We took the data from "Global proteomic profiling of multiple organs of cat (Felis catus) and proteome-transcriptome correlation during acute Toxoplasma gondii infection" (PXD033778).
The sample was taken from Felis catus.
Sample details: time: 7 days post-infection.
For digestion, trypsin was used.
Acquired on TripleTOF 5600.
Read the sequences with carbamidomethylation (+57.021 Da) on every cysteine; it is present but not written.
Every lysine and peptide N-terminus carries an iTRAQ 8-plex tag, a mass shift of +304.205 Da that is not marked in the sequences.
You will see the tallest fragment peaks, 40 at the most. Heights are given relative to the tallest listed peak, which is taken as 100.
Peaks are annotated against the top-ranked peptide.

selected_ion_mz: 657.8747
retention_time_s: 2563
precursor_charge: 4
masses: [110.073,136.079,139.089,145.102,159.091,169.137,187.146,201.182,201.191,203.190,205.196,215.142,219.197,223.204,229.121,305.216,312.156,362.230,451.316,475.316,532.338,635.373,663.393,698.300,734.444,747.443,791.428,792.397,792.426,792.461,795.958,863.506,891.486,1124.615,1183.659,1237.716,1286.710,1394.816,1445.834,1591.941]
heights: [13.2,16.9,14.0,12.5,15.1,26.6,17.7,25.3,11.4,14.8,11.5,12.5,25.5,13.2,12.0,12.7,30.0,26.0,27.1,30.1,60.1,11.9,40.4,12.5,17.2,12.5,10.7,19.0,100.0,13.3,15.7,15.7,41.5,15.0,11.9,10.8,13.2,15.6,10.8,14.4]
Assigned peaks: y1 +K 451.316, y3 +PW 734.444, y8 1394.816, y9++ +V 747.443, y10++ +P 795.958, b1 +G 362.230, b2 +L 475.316, b3 +G 532.338, b4 +M 663.393, b5 +E 792.426, b6 +V 891.486, internal PVD 312.156, immonium W 159.091
Top hit: GLGMEVFPVDLIYRPWK
Confidence: 0.99
Modifications: only the fixed ones; Formula: C111[13C]14H194N28[15N]2O29S; Share of listed intensity explained: 52%; Cleavages seen: 11 of 16; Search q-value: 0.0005; Source protein: CCR4-NOT transcription complex subunit 1 (CNOT1, A0ABI7VZ54); Species: Felis catus; Neutral mass: 2627.470 Da